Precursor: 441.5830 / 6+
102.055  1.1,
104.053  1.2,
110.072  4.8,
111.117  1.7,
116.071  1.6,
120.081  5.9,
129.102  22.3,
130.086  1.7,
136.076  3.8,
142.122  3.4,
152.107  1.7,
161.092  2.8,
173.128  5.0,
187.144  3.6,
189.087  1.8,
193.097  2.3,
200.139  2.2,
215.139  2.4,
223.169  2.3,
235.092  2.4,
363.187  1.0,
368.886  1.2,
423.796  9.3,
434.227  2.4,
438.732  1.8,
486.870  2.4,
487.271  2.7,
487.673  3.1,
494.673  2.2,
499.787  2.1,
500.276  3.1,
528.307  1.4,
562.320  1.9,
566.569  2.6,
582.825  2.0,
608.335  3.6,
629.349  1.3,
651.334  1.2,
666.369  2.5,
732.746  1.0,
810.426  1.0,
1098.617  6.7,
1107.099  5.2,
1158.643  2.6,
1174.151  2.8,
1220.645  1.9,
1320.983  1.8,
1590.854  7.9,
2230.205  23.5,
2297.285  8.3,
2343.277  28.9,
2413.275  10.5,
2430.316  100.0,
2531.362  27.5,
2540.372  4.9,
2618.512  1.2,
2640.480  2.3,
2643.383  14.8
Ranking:
1. LTSLNLERKARLREEAAMKAKTD	fairly confident
Elemental formula: C111H198N36O36S
Error: +2.0 ppm
Explained intensity: 59%
Bonds covered: 9 of 22
Protein match: Protein FAM162A (Fam162a, Q9D6U8)
Protein's organism: Mus musculus
Measured neutral mass: 2643.454 Da
Peak identities:
102.055: imm. E
104.053: imm. M
161.092: internal TS-CO
187.144: a2+
189.087: internal TS
200.139: internal KA
215.139: b2+
235.092: y2+
363.187: y3+
434.227: y4+
528.307: b9++
562.320: y5+
1107.099: y19-NH3++
2230.205: y19+
2343.277: y20+
2413.275: y21-NH3+
2430.316: y21+
2531.362: y22+

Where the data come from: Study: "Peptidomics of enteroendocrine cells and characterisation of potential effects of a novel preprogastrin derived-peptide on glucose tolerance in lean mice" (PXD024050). Species: Mus musculus. The peptides were not produced by a protease digestion step. Mass spectrometer used: Q Exactive.